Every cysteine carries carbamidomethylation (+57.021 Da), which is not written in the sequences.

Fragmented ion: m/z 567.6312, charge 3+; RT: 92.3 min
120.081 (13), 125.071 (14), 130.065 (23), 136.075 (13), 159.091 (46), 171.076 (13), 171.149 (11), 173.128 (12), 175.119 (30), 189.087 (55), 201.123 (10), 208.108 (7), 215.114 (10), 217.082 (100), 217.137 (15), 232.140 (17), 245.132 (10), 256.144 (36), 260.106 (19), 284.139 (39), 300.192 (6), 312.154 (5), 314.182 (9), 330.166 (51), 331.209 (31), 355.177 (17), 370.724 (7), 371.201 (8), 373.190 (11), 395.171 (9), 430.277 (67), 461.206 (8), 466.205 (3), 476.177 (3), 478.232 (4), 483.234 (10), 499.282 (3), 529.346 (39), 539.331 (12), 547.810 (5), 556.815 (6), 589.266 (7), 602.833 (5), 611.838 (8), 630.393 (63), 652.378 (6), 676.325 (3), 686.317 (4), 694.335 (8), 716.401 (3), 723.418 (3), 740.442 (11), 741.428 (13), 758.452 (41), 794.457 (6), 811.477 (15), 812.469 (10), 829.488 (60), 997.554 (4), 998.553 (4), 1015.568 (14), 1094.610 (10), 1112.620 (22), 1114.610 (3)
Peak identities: 159.091 -> imm. W, 173.128 -> int TV-CO, 175.119 -> y1+, 189.087 -> a2+, 201.123 -> int TV, 215.114 -> y2-NH3+, 217.082 -> b2+, 217.137 -> int IM-CO, 232.140 -> y2+, 245.132 -> int IM, 256.144 -> int PW-CO, 260.106 -> int MQ, 284.139 -> int PW, 300.192 -> int TVV, 312.154 -> b3-H2O+, 314.182 -> y3-NH3+, 330.166 -> b3+, 331.209 -> y3+, 355.177 -> int PWA, 370.724 -> y7-H2O++, 373.190 -> int IMQ, 430.277 -> y4+, 461.206 -> b4+, 483.234 -> int QPWA, 499.282 -> y9-H2O++, 529.346 -> y5+, 547.810 -> y10-H2O++, 556.815 -> y10++, 589.266 -> b5+, 611.838 -> y11-H2O++, 630.393 -> y6+, 686.317 -> b6+, 740.442 -> y7-H2O+, 741.428 -> y7-NH3+, 758.452 -> y7+, 811.477 -> y8-H2O+, 812.469 -> y8-NH3+, 829.488 -> y8+, 997.554 -> y9-H2O+, 998.553 -> y9-H2O+ isotope, 1015.568 -> y9+, 1094.610 -> y10-H2O+, 1112.620 -> y10+
Proposed sequence: SEIMQPWAQTVVVGR
Conf.: very strong, 99%
Modifications: none; Chemical formula: C75H121N21O22S; Theoretical neutral mass: 1699.8716 Da; Precursor mass error: +0.1 ppm; Matched intensity: 85%; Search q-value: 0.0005; Measured neutral mass: 1699.872 Da; Peptide ends: one end was not made by the enzyme; Stretches of unproven order: S1-E2

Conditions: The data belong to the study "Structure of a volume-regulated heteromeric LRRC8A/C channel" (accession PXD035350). Species in the dataset: Homo sapiens and Mus musculus. The digestion used trypsin. Data acquired on Orbitrap Exploris 480.